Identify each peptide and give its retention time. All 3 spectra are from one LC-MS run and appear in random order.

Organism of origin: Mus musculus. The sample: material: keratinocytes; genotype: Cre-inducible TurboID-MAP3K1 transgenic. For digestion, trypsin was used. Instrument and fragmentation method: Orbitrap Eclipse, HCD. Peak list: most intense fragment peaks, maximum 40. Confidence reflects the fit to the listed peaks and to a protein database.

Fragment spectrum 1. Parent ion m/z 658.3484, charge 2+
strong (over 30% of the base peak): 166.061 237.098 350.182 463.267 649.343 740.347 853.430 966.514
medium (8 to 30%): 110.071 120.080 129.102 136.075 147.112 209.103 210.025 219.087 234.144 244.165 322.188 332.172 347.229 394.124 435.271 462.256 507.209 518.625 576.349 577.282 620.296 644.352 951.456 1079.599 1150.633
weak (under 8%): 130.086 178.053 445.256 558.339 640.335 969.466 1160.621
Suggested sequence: [+27.9949]-HALIIYDDLSK (confidence 90%)
Peak assignments:
110.071 → immonium H
129.102 → y1-18
130.086 → y1-17
136.075 → immonium Y
147.112 → y1
166.061 → b1
209.103 → a2
219.087 → b2-18
234.144 → y2
237.098 → b2
322.188 → a3
332.172 → b3-18
347.229 → y3
350.182 → b3
394.124 → internal YDD
435.271 → a4
445.256 → b4-18
462.256 → y4
463.267 → b4
507.209 → internal IYDD
558.339 → b5-18
576.349 → b5
577.282 → y5
649.343 → prec-18^2+
740.347 → y6
853.430 → y7
951.456 → b8-18
966.514 → y8
969.466 → b8
1079.599 → y9
1150.633 → y10
tR = 43.1 min

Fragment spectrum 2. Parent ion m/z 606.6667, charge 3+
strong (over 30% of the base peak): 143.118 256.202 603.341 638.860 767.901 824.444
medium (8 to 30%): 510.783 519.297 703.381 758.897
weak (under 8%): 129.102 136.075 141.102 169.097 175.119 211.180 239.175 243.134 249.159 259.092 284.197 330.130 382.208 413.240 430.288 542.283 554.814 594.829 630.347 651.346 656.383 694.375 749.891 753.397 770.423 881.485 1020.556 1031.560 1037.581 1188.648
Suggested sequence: [+57.0215]-IIEEAPAPGINPEVRR (confidence 85%)
Peak assignments:
141.102 → internal AP-28
143.118 → a1
169.097 → internal AP
175.119 → y1
243.134 → internal IE
256.202 → a2
259.092 → internal EE
284.197 → b2
330.130 → internal EEA
382.208 → internal PGIN
413.240 → b3
430.288 → y3
510.783 → y9-17^2+
519.297 → y9^2+
542.283 → b4
554.814 → y10^2+
594.829 → y11-17^2+
603.341 → y11^2+
630.347 → y12-17^2+
638.860 → y12^2+
656.383 → y5
694.375 → y13-18^2+
703.381 → y13^2+
753.397 → y6-17
758.897 → y14-18^2+
767.901 → y14^2+
770.423 → y6
824.444 → y15^2+
1020.556 → y9-17
1037.581 → y9
1188.648 → y11-17
tR = 31.0 min

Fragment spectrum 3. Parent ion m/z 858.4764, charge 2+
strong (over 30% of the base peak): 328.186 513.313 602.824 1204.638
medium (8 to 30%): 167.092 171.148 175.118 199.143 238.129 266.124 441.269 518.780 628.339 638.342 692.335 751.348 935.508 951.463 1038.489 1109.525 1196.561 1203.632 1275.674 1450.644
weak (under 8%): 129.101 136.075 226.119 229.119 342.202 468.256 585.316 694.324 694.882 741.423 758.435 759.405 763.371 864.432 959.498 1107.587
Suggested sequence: VVEIAPATH[+57.0215]LDPQLR (confidence 90%)
Peak assignments:
171.148 → a2
175.118 → y1
199.143 → b2
226.119 → internal PQ
229.119 → internal VE
328.186 → b3
342.202 → internal VEI
441.269 → b4
468.256 → y7^2+
513.313 → y4
518.780 → y8^2+
602.824 → y10^2+
628.339 → y5
638.342 → y11^2+
692.335 → internal PATH[+57.0215]LD
694.882 → y12^2+
741.423 → y6
759.405 → y13^2+
935.508 → y7
1107.587 → y9
1203.632 → b11
1204.638 → y10
1275.674 → y11
tR = 35.2 min